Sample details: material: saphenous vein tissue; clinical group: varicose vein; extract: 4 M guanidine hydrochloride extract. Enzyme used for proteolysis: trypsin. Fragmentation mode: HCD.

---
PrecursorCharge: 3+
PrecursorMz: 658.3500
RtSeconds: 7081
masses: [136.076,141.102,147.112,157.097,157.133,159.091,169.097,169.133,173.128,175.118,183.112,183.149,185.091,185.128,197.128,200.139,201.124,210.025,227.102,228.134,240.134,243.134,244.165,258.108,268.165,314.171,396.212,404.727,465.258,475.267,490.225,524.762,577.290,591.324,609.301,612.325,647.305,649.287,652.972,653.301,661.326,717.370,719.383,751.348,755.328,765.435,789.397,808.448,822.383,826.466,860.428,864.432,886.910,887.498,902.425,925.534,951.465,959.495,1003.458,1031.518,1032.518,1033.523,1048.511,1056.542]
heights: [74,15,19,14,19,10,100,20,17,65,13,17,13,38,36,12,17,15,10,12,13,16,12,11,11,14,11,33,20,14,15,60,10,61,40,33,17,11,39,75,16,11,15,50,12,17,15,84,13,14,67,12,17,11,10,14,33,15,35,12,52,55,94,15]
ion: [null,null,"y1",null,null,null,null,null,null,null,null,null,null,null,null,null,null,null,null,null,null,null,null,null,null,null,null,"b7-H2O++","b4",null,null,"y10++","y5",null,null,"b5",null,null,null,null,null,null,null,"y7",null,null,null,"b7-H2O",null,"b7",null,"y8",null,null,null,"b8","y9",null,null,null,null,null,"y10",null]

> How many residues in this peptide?
Its length is 18 residues.

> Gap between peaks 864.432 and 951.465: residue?
The match is serine (S): gap 87.033, residue mass 87.032.

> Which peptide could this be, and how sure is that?
[+43.0058]-HGKVFLTVPSLSSTAEEK
Match confidence: high
Could also be: -

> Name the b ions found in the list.
b4, b5, b7 and b8.

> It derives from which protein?
Laminin subunit alpha-4 (LAMA4, Q16363), residues 942 to 959.

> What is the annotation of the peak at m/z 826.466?
Identity of m/z 826.466: b7 - the first 7 residues (HGKVFLT), charge 1+.